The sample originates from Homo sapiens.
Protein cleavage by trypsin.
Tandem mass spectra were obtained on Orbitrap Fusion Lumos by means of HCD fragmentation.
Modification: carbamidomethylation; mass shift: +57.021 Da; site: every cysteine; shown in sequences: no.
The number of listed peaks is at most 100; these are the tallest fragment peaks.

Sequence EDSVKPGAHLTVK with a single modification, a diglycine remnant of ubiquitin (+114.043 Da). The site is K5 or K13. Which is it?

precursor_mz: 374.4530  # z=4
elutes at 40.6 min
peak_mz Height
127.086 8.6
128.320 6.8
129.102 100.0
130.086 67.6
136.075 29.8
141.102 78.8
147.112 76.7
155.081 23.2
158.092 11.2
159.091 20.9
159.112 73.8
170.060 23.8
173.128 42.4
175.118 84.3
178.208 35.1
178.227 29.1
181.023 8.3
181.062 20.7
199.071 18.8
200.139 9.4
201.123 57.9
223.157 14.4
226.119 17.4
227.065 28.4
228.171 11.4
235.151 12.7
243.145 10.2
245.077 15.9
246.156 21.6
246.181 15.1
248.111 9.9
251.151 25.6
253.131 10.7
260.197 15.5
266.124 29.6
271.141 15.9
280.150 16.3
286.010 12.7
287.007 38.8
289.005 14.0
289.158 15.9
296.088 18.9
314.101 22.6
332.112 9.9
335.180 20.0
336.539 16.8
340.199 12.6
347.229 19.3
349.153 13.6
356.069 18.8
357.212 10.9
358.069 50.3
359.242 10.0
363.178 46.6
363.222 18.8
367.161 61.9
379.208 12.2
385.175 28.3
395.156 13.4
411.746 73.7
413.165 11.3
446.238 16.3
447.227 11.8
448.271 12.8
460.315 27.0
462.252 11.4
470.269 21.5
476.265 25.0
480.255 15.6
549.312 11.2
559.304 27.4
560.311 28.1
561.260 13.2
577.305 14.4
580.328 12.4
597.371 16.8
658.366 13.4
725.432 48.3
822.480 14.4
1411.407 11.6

K5 is the modified position, so the peptide reads EDSVK(gg)PGAHLTVK. Putting the modification on K5 matches y1 at 147.112, y8++ at 411.746 and y7 at 725.432; putting it on K13 does not.

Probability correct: 0.99
Annotated peaks: 147.112 y1, 246.181 y2, 347.229 y3, 460.315 y4, 597.371 y5, 725.432 y7, 363.222 y7++, 822.480 y8, 411.746 y8++, 245.077 b2, 332.112 b3, 129.102 y1-H2O, 130.086 y1-NH3, 228.171 y2-H2O, 227.065 b2-H2O, 314.101 b3-H2O, 413.165 b4-H2O, 226.119 int. PGA, 266.124 int. GAH, 363.178 int. PGAH, 379.208 int. GAHL, 476.265 int. PGAHL